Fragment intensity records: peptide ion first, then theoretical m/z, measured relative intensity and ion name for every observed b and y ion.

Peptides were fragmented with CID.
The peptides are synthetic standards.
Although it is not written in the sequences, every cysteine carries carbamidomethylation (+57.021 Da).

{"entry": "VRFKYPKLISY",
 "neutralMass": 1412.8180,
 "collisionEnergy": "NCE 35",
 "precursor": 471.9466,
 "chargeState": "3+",
 "ms2": {"182.081": [28, "y_1"],"202.126": [1, "b_3 2+"],"256.177": [2, "b_2"],"266.174": [2, "b_4 2+"],"269.113": [18, "y_2"],"312.192": [1, "y_5 2+"],"347.705": [35, "b_5 2+"],"360.718": [23, "y_6 2+"],"382.197": [1, "y_3"],"396.232": [4, "b_6 2+"],"403.245": [1, "b_3"],"442.250": [15, "y_7 2+"],"460.279": [10, "b_7 2+"],"495.281": [1, "y_4"],"506.297": [1, "y_8 2+"],"516.821": [7, "b_8 2+"],"531.340": [17, "b_4"],"573.363": [80, "b_9 2+"],"579.832": [1, "y_9 2+"],"616.879": [100, "b_10 2+"],"623.376": [2, "y_5"],"657.882": [1, "y_10 2+"],"694.404": [8, "b_5"],"720.429": [26, "y_6"],"883.492": [1, "y_7"],"919.551": [1, "b_7"],"1032.635": [1, "b_8"]}}

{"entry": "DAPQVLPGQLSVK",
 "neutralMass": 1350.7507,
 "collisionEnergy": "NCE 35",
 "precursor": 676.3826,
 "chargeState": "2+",
 "ms2": {"246.181": [1, "y_2"],"284.124": [2, "b_3"],"316.192": [1, "y_6 2+"],"333.213": [1, "y_3"],"364.719": [4, "y_7 2+"],"412.183": [3, "b_4"],"421.261": [1, "y_8 2+"],"446.297": [3, "y_4"],"511.251": [21, "b_5"],"574.356": [11, "y_5"],"583.351": [100, "y_11 2+"],"618.869": [5, "y_12 2+"],"624.335": [42, "b_6"],"631.377": [5, "y_6"],"721.388": [3, "b_7"],"728.430": [67, "y_7"],"778.409": [11, "b_8"],"841.514": [34, "y_8"],"906.468": [3, "b_9"],"940.583": [10, "y_9"],"1019.552": [2, "b_10"],"1068.641": [2, "y_10"],"1106.584": [2, "b_11"],"1165.694": [1, "y_11"],"1205.652": [7, "b_12"],"1236.731": [1, "y_12"]}}

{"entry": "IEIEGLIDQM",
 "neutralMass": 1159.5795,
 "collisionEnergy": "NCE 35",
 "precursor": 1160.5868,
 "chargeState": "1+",
 "ms2": {"356.218": [3, "b_3"],"393.144": [2, "y_3"],"485.261": [4, "b_4"],"506.228": [5, "y_4"],"542.282": [24, "b_5"],"619.312": [6, "y_5"],"655.366": [81, "b_6"],"676.333": [21, "y_6"],"768.450": [74, "b_7"],"805.376": [11, "y_7"],"883.477": [65, "b_8"],"918.460": [30, "y_8"],"1011.536": [100, "b_9"]}}

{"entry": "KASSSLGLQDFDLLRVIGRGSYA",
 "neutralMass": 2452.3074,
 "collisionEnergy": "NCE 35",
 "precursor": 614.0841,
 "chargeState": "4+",
 "ms2": {"200.139": [1, "b_2"],"231.121": [1, "b_5 2+"],"253.118": [2, "y_2"],"277.140": [1, "y_5 2+"],"287.171": [1, "b_3"],"287.663": [1, "b_6 2+"],"316.174": [2, "b_7 2+"],"340.150": [1, "y_3"],"362.193": [1, "y_7 2+"],"364.549": [1, "y_10 3+"],"372.716": [14, "b_8 2+"],"374.203": [2, "b_4"],"397.172": [1, "y_4"],"402.244": [1, "y_11 3+"],"411.727": [1, "y_8 2+"],"436.745": [11, "b_9 2+"],"440.586": [1, "y_12 3+"],"461.235": [3, "b_5"],"489.609": [11, "y_13 3+"],"489.778": [11, "y_9 2+"],"494.259": [8, "b_10 2+"],"527.951": [4, "y_14 3+"],"544.630": [38, "b_15 3+"],"546.320": [9, "y_10 2+"],"553.273": [1, "y_5"],"567.793": [4, "b_11 2+"],"570.637": [45, "y_15 3+"],"574.320": [12, "b_6"],"577.653": [7, "b_16 3+"],"602.862": [7, "y_11 2+"],"608.332": [1, "y_16 3+"],"610.294": [2, "y_6"],"625.307": [3, "b_12 2+"],"627.339": [4, "y_17 3+"],"631.341": [27, "b_7"],"634.355": [1, "b_18 3+"],"660.375": [26, "y_12 2+"],"665.034": [2, "y_18 3+"],"681.849": [3, "b_13 2+"],"686.388": [7, "b_19 3+"],"694.044": [1, "y_19 3+"],"705.395": [1, "b_20 3+"],"723.055": [5, "y_20 3+"],"723.378": [5, "y_7"],"733.909": [39, "y_13 2+"],"734.406": [39, "b_21 3+"],"738.391": [2, "b_14 2+"],"744.425": [19, "b_8"],"752.066": [1, "y_21 3+"],"775.745": [1, "y_22 3+"],"788.760": [9, "b_22 3+"],"791.423": [100, "y_14 2+"],"816.441": [9, "b_15 2+"],"822.447": [5, "y_8"],"855.452": [74, "y_15 2+"],"865.975": [26, "b_16 2+"],"872.484": [3, "b_9"],"911.994": [3, "y_16 2+"],"922.517": [1, "b_17 2+"],"940.505": [7, "y_17 2+"],"978.548": [1, "y_9"],"987.511": [2, "b_10"],"997.047": [1, "y_18 2+"],"1040.563": [1, "y_19 2+"],"1084.079": [1, "y_20 2+"],"1091.632": [1, "y_10"],"1127.595": [1, "y_21 2+"],"1134.579": [1, "b_11"],"1182.637": [1, "b_22 2+"],"1204.716": [1, "y_11"],"1249.606": [1, "b_12"],"1362.690": [1, "b_13"]}}

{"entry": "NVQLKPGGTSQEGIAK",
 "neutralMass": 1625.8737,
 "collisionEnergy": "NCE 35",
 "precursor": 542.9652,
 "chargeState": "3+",
 "ms2": {"214.119": [6, "b_2"],"218.150": [1, "y_2"],"259.153": [1, "y_5 2+"],"292.182": [1, "b_5 2+"],"323.182": [1, "y_6 2+"],"331.234": [1, "y_3"],"342.177": [2, "b_3"],"366.698": [1, "y_7 2+"],"369.219": [1, "b_7 2+"],"388.255": [1, "y_4"],"397.730": [1, "b_8 2+"],"417.222": [1, "y_8 2+"],"448.253": [1, "b_9 2+"],"455.261": [2, "b_4"],"474.243": [1, "y_10 2+"],"491.769": [1, "b_10 2+"],"522.770": [3, "y_11 2+"],"583.356": [1, "b_5"],"586.817": [5, "y_12 2+"],"620.320": [1, "b_12 2+"],"643.359": [17, "y_13 2+"],"645.357": [1, "y_6"],"680.409": [1, "b_6"],"705.373": [1, "b_14 2+"],"707.388": [100, "y_14 2+"],"732.389": [1, "y_7"],"737.430": [1, "b_7"],"740.891": [1, "b_15 2+"],"756.923": [1, "y_15 2+"],"794.452": [1, "b_8"],"833.436": [1, "y_8"],"890.458": [1, "y_9"],"895.500": [1, "b_9"],"947.479": [1, "y_10"],"982.532": [1, "b_10"],"1044.532": [1, "y_11"],"1172.627": [1, "y_12"],"1296.654": [1, "b_13"]}}

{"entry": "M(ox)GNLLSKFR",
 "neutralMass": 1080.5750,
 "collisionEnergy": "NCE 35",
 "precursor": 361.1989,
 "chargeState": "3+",
 "ms2": {"161.597": [1, "y_2 2+"],"175.119": [8, "y_1"],"205.064": [3, "b_2"],"225.645": [22, "y_3 2+"],"319.107": [23, "b_3"],"322.187": [52, "y_2"],"382.245": [25, "y_6 2+"],"432.191": [12, "b_4"],"439.266": [19, "y_7 2+"],"450.282": [12, "y_3"],"454.239": [2, "b_8 2+"],"467.777": [100, "y_8 2+"],"537.314": [49, "y_4"],"545.275": [2, "b_5"],"632.307": [1, "b_6"],"650.398": [2, "y_5"],"760.402": [1, "b_7"],"763.482": [1, "y_6"],"907.471": [1, "b_8"]}}

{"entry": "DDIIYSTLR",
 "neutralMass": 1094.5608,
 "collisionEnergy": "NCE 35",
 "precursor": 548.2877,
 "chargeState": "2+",
 "ms2": {"175.119": [1, "y_1"],"231.061": [5, "b_2"],"288.203": [5, "y_2"],"344.145": [43, "b_3"],"376.719": [1, "y_6 2+"],"389.251": [8, "y_3"],"433.261": [8, "y_7 2+"],"457.229": [58, "b_4"],"476.283": [29, "y_4"],"490.774": [1, "y_8 2+"],"620.293": [18, "b_5"],"639.346": [100, "y_5"],"707.325": [6, "b_6"],"752.430": [63, "y_6"],"808.372": [2, "b_7"],"865.514": [11, "y_7"],"921.456": [2, "b_8"],"980.541": [1, "y_8"]}}